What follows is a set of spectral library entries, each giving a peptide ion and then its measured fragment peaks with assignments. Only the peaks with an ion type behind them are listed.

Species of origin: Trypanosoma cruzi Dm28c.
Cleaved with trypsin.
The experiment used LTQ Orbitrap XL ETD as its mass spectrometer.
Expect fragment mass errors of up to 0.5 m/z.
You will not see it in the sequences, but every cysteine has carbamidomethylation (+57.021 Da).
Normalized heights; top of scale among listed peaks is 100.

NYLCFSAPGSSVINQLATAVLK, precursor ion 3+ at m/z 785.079
(359.33;5) <y3>
(391.24;7) <b3>
(531.35;11) <y5>
(551.17;5) <b4>
(602.45;26) <y6>
(603.39;10) <y6 iso1>
(633.57;15) <b12-H2O++>
(698.28;12) <b5>
(715.46;13) <y7>
(740.68;17) <y15-H2O++>
(749.65;100) <y15++>
(828.84;12) <y17++>
(839.40;14) <b7-NH3>
(840.46;9) <b7-NH3 iso1>
(843.56;7) <y8>
(856.43;18) <b7>
(857.44;12) <b7 iso1>
(876.36;10) <b16++>
(957.66;37) <y9>
(958.65;12) <y9 iso1>
(982.37;13) <y19++ or a9>
(1038.75;19) <y20++ or b20-H2O++>
(1047.79;29) <b20++>
(1070.67;24) <y10>
(1071.70;18) <y10 iso1>
(1097.40;5) <b10>
(1166.45;10) <b11-H2O>
(1169.70;4) <y11>
(1283.60;8) <b12>
(1284.62;5) <b12 iso1>
Match confidence: 99%

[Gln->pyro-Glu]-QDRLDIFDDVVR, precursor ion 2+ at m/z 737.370
(366.17;12) <b3-NH3>
(373.25;47) <y3>
(374.30;12) <y3 iso1>
(383.24;12) <b3>
(479.37;8) <b4-NH3>
(488.31;78) <y4>
(489.29;14) <y4 iso1>
(583.21;4) <a5>
(594.30;14) <b5-NH3>
(595.35;5) <b5-NH3 iso1>
(603.38;16) <y5>
(611.29;100) <b5>
(612.29;27) <b5 iso1>
(615.51;9) <y10-H2O++>
(624.51;42) <y10++>
(706.40;10) <b6-H2O>
(750.41;24) <y6>
(751.45;12) <y6 iso1>
(863.48;82) <y7>
(864.42;31) <y7 iso1>
(871.45;8) <b7>
(978.54;15) <y8>
(979.48;7) <y8 iso1>
(986.43;64) <b8>
(987.45;41) <b8 iso1>
(1091.59;11) <y9>
(1101.48;74) <b9>
(1102.47;37) <b9 iso1>
(1200.54;15) <b10>
(1201.57;7) <b10 iso1>
(1271.62;6) <a11>
(1299.55;14) <b11>
(1300.60;10) <b11 iso1>
Match confidence: 99%

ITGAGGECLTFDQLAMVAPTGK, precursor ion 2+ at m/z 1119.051
(384.25;13) <y4-H2O>
(402.26;74) <y4>
(403.16;16) <y4 iso1>
(473.26;96) <y5>
(474.30;29) <y5 iso1>
(568.35;13) <b7-H2O>
(572.40;30) <y6>
(573.40;10) <y6 iso1>
(703.50;44) <y7>
(774.51;59) <y8>
(775.52;13) <y8 iso1>
(841.47;10) <b9-H2O>
(887.56;34) <y9>
(888.59;14) <y9 iso1>
(942.37;29) <b10-H2O>
(983.48;14) <y19++>
(1015.52;70) <y10>
(1016.66;13) <y10 iso1>
(1089.53;16) <b11-H2O>
(1130.64;36) <y11>
(1131.61;22) <y11 iso1>
(1204.61;14) <b12-H2O>
(1222.49;17) <b12>
(1277.67;100) <y12>
(1278.71;56) <y12 iso1>
(1332.68;9) <b13-H2O>
(1378.73;82) <y13>
(1379.76;83) <y13 iso1>
(1445.75;9) <b14-H2O>
(1491.81;39) <y14>
(1493.01;23) <y14 iso1>
(1516.79;29) <b15-H2O>
(1517.78;9) <b15-H2O iso1>
(1534.74;22) <b15>
(1535.69;18) <b15 iso1>
(1651.83;36) <y15>
(1652.76;43) <y15 iso1>
(1665.91;12) <b16>
(1666.92;9) <b16 iso1>
(1746.82;26) <b17-H2O>
(1747.93;27) <b17-H2O iso1>
(1764.79;63) <b17>
(1765.84;27) <b17 iso1>
(1817.86;17) <b18-H2O>
(1818.93;16) <b18-H2O iso1>
(1835.80;48) <b18>
(1836.92;31) <b18 iso1>
Match confidence: 99%

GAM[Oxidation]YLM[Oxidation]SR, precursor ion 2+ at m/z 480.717
(262.18;9) <y2>
(276.14;12) <b3>
(343.22;19) <y5++>
(409.22;34) <y3>
(410.32;6) <y3 iso1>
(411.22;7) <a4>
(416.70;100) <y6++>
(452.20;18) <y7++>
(522.26;40) <y4>
(552.27;15) <b5>
(667.34;5) <y5-H2O>
(685.32;63) <y5>
(686.25;5) <y5 iso1>
(699.28;11) <b6>
(832.38;11) <y6>
Match confidence: 99%

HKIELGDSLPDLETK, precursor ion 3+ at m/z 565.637
(351.75;19) <y6++>
(397.32;12) <b7++>
(440.74;9) <b8++>
(483.40;20) <b13+++>
(488.40;25) <b9-H2O++>
(490.29;9) <y4>
(497.37;30) <b9++>
(605.32;5) <y5>
(621.36;5) <b5>
(678.39;2) <b6>
(702.34;100) <y6>
(703.35;34) <y6 iso1>
(793.42;6) <b7>
(815.45;3) <y7>
(880.43;4) <b8>
(881.42;2) <b8 iso1>
(902.46;4) <y8>
(993.49;9) <b9>
(994.57;4) <b9 iso1>
Match confidence: 99%